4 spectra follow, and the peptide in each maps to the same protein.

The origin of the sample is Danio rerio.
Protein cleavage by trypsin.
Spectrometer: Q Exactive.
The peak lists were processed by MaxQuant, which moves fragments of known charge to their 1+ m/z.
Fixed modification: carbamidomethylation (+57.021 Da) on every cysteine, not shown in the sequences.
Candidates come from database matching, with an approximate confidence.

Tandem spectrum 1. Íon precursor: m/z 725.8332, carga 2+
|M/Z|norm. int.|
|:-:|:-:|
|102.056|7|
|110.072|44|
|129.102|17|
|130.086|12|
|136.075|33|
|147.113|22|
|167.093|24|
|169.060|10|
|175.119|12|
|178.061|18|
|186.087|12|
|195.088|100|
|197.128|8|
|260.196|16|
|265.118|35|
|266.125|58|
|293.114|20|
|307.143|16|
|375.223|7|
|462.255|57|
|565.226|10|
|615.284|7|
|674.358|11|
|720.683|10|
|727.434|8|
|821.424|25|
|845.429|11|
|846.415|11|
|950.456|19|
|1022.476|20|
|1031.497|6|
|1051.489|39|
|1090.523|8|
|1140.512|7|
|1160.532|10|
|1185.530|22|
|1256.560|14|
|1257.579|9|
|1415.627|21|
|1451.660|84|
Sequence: GHAYSVTAVEECK (confidence 99%)
Labelled peaks:
- imm E, 102.056
- imm H, 110.072
- y1-H2O, 129.102
- y1-NH3, 130.086
- imm Y, 136.075
- y1, 147.113
- a2, 167.093
- b2, 195.088
- b3, 266.125
- y2, 307.143
- y4, 565.226
- b6, 615.284
- y9, 1022.476
- y10, 1185.530
- y11, 1256.560

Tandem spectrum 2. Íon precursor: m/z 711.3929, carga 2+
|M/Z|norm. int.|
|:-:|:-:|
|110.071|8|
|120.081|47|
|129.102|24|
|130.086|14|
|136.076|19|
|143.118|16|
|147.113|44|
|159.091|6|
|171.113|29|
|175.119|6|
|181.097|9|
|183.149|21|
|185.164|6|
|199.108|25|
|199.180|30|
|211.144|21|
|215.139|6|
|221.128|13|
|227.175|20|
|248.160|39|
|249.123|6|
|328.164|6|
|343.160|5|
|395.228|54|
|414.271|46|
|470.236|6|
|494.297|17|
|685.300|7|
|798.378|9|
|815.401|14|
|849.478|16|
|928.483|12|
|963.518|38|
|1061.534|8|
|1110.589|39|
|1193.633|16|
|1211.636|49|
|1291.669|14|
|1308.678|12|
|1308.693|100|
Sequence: IPTFNNQLVFTK (confidence 99%)
Labelled peaks:
- imm F, 120.081
- y1-H2O, 129.102
- y1-NH3, 130.086
- y1, 147.113
- internal-PT-CO, 171.113
- internal-PT-H2O, 181.097
- a2, 183.149
- internal-PT, 199.108
- b2, 211.144
- internal-TF-CO, 221.128
- y2, 248.160
- internal-TF, 249.123
- y3, 395.228
- internal-NNQL, 470.236
- y4, 494.297
- b7-NH3, 798.378
- b7, 815.401
- y7, 849.478
- b8, 928.483
- y8, 963.518
- y9, 1110.589
- y10-H2O, 1193.633
- y10, 1211.636
- y11-NH3, 1291.669
- y11, 1308.693

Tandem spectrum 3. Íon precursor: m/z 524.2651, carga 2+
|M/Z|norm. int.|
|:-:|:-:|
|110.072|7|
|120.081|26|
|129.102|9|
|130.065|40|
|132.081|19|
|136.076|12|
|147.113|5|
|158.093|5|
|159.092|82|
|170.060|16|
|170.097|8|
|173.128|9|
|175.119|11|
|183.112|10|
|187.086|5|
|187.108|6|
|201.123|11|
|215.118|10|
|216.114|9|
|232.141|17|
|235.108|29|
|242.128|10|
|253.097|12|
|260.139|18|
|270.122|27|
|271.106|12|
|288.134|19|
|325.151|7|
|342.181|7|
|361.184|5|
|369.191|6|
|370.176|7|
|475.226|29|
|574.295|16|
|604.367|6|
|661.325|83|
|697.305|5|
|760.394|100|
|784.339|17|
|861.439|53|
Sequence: WTVSVNEGR (confidence 99%)
Labelled peaks:
- y1-NH3, 158.093
- imm W, 159.092
- internal-TV-CO, 173.128
- y1, 175.119
- internal-TV-H2O, 183.112
- internal-VS, 187.108
- internal-TV, 201.123
- y2, 232.141
- a2, 260.139
- b2-H2O, 270.122
- b2, 288.134
- y3, 361.184
- b3-H2O, 369.191
- y4, 475.226
- y5, 574.295
- y6, 661.325
- y7, 760.394
- y8, 861.439

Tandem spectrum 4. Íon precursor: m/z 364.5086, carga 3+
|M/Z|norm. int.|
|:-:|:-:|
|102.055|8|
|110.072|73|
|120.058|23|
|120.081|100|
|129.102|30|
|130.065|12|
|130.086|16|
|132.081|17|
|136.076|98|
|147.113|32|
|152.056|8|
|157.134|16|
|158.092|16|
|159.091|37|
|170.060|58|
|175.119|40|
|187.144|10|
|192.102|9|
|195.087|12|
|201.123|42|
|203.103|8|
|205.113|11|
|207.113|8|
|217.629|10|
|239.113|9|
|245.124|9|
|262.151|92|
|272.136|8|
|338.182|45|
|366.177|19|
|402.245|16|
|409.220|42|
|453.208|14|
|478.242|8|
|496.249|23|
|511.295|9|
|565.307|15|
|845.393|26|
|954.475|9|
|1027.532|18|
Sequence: DIHTESFSR (confidence 99%)
Labelled peaks:
- imm E, 102.055
- imm H, 110.072
- imm F, 120.081
- y1-NH3, 158.092
- y1, 175.119
- a2, 201.123
- y3++, 205.113
- internal-HT, 239.113
- y2-NH3, 245.124
- y2, 262.151
- a3, 338.182
- b3, 366.177
- y3, 409.220
- y4-H2O, 478.242
- y4, 496.249
- y7-H2O, 845.393

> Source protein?
Calpain-3 (capn3a, A0A8M6Z1H5).

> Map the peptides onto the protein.
IPTFNNQLVFTK (163-174), GHAYSVTAVEECK (266-278), WTVSVNEGR (365-373), DIHTESFSR (590-598).

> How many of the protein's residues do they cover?
The covered part amounts to 43 of 733 residues (6%).